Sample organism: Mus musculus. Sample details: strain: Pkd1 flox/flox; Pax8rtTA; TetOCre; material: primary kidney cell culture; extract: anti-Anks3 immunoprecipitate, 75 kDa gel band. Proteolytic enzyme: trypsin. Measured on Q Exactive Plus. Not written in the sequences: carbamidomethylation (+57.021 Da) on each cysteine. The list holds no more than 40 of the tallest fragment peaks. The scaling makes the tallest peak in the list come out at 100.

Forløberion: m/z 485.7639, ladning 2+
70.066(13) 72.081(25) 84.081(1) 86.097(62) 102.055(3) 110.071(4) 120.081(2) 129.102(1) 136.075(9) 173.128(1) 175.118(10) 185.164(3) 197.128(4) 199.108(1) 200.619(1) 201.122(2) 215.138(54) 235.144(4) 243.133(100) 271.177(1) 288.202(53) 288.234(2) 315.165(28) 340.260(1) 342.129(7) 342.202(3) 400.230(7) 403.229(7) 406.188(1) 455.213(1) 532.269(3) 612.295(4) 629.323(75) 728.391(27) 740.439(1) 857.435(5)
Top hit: LEVPEDLR - 99%
PTMs: none; Elemental formula: C42H71N11O15; Theoretical neutral mass: 969.5131 Da; Precursor error: +0.1 ppm; Explained intensity: 92%; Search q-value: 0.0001
Annotated peaks: {"175.118": "y1", "288.202": "y2", "403.229": "y3", "532.269": "y4", "629.323": "y5", "315.165": "y5 2+", "728.391": "y6", "857.435": "y7", "243.133": "b2", "342.202": "b3", "271.177": "y2-NH3", "612.295": "y5-NH3", "215.138": "a2", "197.128": "int(VP)", "342.129": "int(PED)", "455.213": "int(EVPE)", "70.066": "Imm-P", "72.081": "Imm-V", "86.097": "Imm-L/I", "102.055": "Imm-E"}